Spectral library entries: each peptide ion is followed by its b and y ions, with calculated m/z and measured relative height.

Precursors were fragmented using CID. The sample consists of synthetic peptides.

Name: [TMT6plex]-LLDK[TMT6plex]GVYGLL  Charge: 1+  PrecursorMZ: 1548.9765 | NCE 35
456.3383 1 b2
571.3653 20 b3
928.6232 26 b4
978.6185 78 y7
985.6447 37 b5
1084.7130 65 b6
1093.6455 15 y8
1206.7295 18 y9
1247.7764 68 b7
1304.7979 60 b8
1417.8820 100 b9

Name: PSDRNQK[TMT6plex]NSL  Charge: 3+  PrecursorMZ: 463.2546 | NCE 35
185.0921 2 b2
219.1339 5 y2
228.6137 3 b4++
285.6352 2 b5++
300.1190 3 b3
333.1768 3 y3
349.6645 7 b6++
409.7503 3 y5++
456.2201 3 b4
528.2934 46 b7++
544.8223 14 y7++
570.2631 4 b5
585.3149 32 b8++
602.3358 24 y8++
628.8309 14 b9++
645.8518 100 y9++
690.4348 3 y4
698.3217 5 b6

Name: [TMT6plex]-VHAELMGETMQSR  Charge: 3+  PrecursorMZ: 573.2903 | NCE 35
233.6524 2 b2++
262.1510 3 y2
269.1710 2 b3++
333.6923 32 b4++
376.1738 9 y6++
390.2096 100 y3
455.7545 22 b6++
466.2975 8 b2
470.2048 4 y8++
484.2653 17 b7++
521.2501 8 y4
526.7468 2 y9++
537.3347 3 b3
548.7866 22 b8++
591.2681 3 y10++
599.3104 11 b9++
622.2977 12 y5
664.8306 2 b10++
666.3773 9 b4
728.8599 8 b11++
751.3403 6 y6
779.4613 6 b5
808.3618 33 y7
910.5018 1 b6
939.4023 9 y8
1052.4863 2 y9

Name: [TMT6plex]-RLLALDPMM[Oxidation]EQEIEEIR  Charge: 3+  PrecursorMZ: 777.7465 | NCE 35
288.2030 4 y2
342.2419 2 b4++
398.7840 3 b5++
417.2456 2 y3
456.2974 100 b6++
458.7404 1 y7++
504.8238 3 b7++
546.2882 3 y4
570.3441 5 b8++
596.7794 2 y9++
612.4395 3 b3
643.8618 4 b9++
659.3723 5 y5
662.2996 1 y10++
683.4766 4 b4
708.3831 3 b10++
710.8260 4 y11++
768.3395 3 y12++
788.4149 3 y6
796.5606 2 b5
824.8815 1 y13++
836.9337 3 b12++
893.4756 3 b13++
911.5876 13 b6
916.4734 4 y7
957.9969 4 b14++
1022.5182 9 b15++
1045.5160 6 y8
1079.0603 3 b16++
1139.6808 1 b8
1192.5514 2 y9
1420.6447 13 y11

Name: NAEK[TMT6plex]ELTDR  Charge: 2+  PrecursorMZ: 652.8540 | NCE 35
290.1459 3 y2
315.1299 1 b3
317.1638 4 y5++
336.6975 1 b4++
391.1936 5 y3
401.2188 2 b5++
457.7609 7 b6++
495.7927 82 y6++
504.2776 68 y4
508.2847 1 b7++
560.3140 25 y7++
565.7982 5 b8++
595.8326 17 y8++
633.3203 36 y5
672.3878 22 b4
801.4304 59 b5
914.5145 19 b6
990.5781 5 y6
1015.5621 8 b7
1119.6207 3 y7
1130.5891 100 b8

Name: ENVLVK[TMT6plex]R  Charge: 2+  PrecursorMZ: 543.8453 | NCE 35
175.1190 13 y1
244.0928 11 b2
343.1612 12 b3
372.7683 7 y4++
422.3025 9 y5++
456.2453 10 b4
479.3240 100 y6++
532.3768 20 y2
555.3137 3 b5
631.4453 9 y3
744.5293 13 y4
843.5977 3 y5
912.5716 26 b6

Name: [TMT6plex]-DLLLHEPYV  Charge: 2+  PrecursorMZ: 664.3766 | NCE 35
281.1496 25 y2
345.1971 7 b1
378.2024 70 y3
379.1976 42 y6++
411.2578 8 b5++
458.2812 5 b2
475.7791 19 b6++
507.2449 11 y4
524.3054 51 b7++
571.3653 18 b3
605.8371 5 b8++
644.3038 10 y5
684.4493 41 b4
757.3879 2 y6
821.5082 31 b5
870.4720 1 y7
950.5508 100 b6

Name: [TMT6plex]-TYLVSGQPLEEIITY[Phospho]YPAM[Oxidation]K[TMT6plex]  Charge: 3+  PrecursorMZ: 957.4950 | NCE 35
331.2179 1 b1
346.2041 4 y4++
376.2757 17 y1
427.7358 13 y5++
494.2812 2 b2
523.3112 1 y2
549.2506 1 y6++
594.3483 8 y3
599.7745 6 y7++
607.3653 4 b3
656.3165 10 y8++
691.4010 65 y4
706.4337 20 b4
712.8585 6 y9++
793.4657 8 b5
841.9011 6 y11++
850.4872 10 b6
854.4644 100 y5
898.4432 18 y12++
946.9695 8 y13++
978.5458 35 b7
1010.9988 2 y14++
1039.5095 2 y15++
1075.5985 4 b8
1083.0256 6 y16++
1097.4940 42 y6
1132.5598 1 y17++
1188.6826 8 b9
1198.5416 27 y7
1270.6335 2 y19++
1311.6257 17 y8
1317.7252 8 b10
1424.7098 2 y9
1446.7678 7 b11
1553.7524 1 y10
1559.8518 8 b12
1672.9359 10 b13